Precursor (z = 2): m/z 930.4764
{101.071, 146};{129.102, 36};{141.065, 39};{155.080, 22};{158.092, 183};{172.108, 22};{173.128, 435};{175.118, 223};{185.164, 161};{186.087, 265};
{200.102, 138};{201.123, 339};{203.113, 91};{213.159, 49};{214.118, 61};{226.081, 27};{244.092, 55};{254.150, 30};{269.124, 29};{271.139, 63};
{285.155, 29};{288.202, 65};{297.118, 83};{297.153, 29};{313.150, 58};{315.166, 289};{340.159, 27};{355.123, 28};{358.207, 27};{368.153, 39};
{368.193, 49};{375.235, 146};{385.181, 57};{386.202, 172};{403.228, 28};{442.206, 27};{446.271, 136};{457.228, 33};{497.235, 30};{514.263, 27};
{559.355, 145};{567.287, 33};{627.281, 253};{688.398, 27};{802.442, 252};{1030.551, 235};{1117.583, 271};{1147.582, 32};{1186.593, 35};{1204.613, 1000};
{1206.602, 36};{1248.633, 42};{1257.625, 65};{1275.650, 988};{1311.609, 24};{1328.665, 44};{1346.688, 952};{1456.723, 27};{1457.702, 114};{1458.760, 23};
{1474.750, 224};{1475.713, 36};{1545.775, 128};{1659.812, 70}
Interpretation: TVNAQAASSVENELASIR
Estimated probability: 0.99
Mods: none
Formula: C76H130N24O30
Precursor mass error: -0.1 ppm
Intensity explained: 84%
Cleavages seen: 15 of 17
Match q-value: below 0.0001
Order taken from the database: T1-V2, V10-E11
Marked peaks:
mz,ion
101.071,imm. Q
158.092,y1-17
172.108,int AQ-28
173.128,a2
175.118,y1
186.087,int NA
200.102,int AQ
201.123,b2
214.118,int VN
226.081,int EN-18
244.092,int EN
271.139,int AQA
285.155,int VNA
288.202,y2
297.153,b3-18
315.166,b3
358.207,y3-17
368.193,b4-18
375.235,y3
385.181,int NAQA
386.202,b4
446.271,y4
497.235,b5-17
514.263,b5
559.355,y5
567.287,b6-18
688.398,y6
802.442,y7
1030.551,y9
1117.583,y10
1186.593,y11-18
1204.613,y11
1275.650,y12
1346.688,y13
1456.723,y14-18
1474.750,y14
1545.775,y15
1659.812,y16

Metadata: Conditions of this sample: material: cell pellet. Proteins were proteolysed with trypsin. Measured on Q Exactive.